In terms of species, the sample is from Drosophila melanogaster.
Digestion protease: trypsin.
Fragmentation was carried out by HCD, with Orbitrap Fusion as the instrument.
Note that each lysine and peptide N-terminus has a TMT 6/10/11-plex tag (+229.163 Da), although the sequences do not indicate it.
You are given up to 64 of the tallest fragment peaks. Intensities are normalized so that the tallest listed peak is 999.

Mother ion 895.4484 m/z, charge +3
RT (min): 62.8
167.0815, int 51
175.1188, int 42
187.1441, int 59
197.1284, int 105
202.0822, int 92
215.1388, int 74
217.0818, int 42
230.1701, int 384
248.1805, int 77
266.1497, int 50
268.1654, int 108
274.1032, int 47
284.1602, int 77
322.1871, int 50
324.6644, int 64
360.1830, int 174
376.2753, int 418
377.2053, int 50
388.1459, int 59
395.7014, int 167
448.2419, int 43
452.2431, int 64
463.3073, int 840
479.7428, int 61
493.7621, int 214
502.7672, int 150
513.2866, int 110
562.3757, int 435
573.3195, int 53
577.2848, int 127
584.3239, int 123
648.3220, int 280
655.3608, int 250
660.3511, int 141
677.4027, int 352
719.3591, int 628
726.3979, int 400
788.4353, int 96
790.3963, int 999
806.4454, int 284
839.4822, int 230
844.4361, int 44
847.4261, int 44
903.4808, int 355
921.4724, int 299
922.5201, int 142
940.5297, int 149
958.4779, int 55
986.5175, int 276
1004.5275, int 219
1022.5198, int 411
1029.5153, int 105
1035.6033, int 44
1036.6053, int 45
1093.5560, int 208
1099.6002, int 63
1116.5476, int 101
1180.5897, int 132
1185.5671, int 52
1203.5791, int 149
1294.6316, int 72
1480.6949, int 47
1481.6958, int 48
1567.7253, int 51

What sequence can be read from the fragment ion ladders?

The precursor has m/z 895.4484 and charge 3+, which gives a neutral mass of 2683.323 Da.

y ladder from the C-terminus, baseline water + proton = 19.018:
y1 376.2753: +357.2575 = K(+229.16)
y2 463.3073: +87.0320 = S
y3 562.3757: +99.0684 = V
y4 677.4027: +115.0270 = D
y5 806.4454: +129.0427 = E
y6 921.4724: +115.0270 = D
y7 1022.5198: +101.0474 = T
y8 1093.5560: +71.0362 = A
y9 1180.5897: +87.0337 = S
y10 1294.6316: +114.0419 = N
y(n) 1480.6949: +186.0633 = a gap that could be W, or A + D, or E + G
y(n) 1567.7253: +87.0304 = S
Subtracting the last y ion from MH+: 1116.61 = a gap, left open

From a start of one proton (1.007), the b ions read from the N-terminal end:
b1 377.2053: +376.1980 = M(+15.99) with the terminal +229.16
b2 448.2419: +71.0366 = A
b3 577.2848: +129.0429 = E
b4 648.3220: +71.0372 = A
b5 719.3591: +71.0371 = A
b6 790.3963: +71.0372 = A
b7 903.4808: +113.0845 = L/I
b8 1004.5275: +101.0467 = T

b 1004.5275 plus y 1567.7253 differs from the neutral mass plus two protons by 113.09 = L/I

Together the steps give M(+15.99)AEAAALTLS{186.0633}NSATDEDVSK, with each open stretch written as its mass. L = Leu or Ile.

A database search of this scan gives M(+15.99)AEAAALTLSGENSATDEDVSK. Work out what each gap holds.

186.0633 Da is GE, whose residues add up to 186.064.
Peptide mass: 2683.326 Da (calculated).

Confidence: confident
Fragment assignments:
790.3963  b(6)
463.3073  y(2)
719.3591  b(5)
562.3757  y(3)
376.2753  y(1)
1022.5198  y(7)
726.3979  b(6)-CH4SO
230.1701  tag ion
903.4808  b(7)
677.4027  y(4)
921.4724  y(6)
806.4454  y(5)
648.3220  b(4)
986.5175  b(8)-H2O
655.3608  b(5)-CH4SO
839.4822  b(7)-CH4SO
1004.5275  b(8)
1093.5560  y(8)
940.5297  b(8)-CH4SO
1180.5897  y(9)
577.2848  b(3)
584.3239  b(4)-CH4SO
513.2866  b(3)-CH4SO
197.1284  int(LT-H2O)
788.4353  y(5)-H2O
202.0822  int(NS)
215.1388  int(LT)
1294.6316  y(10)
1099.6002  b(9)-H2O
187.1441  int(LT-CO)
388.1459  int(SGEN)
1567.7253  y(13)
377.2053  b(1)
1481.6958  y(12) isotope
1480.6949  y(12)
274.1032  int(SGE)
448.2419  b(2)
217.0818  int(TD)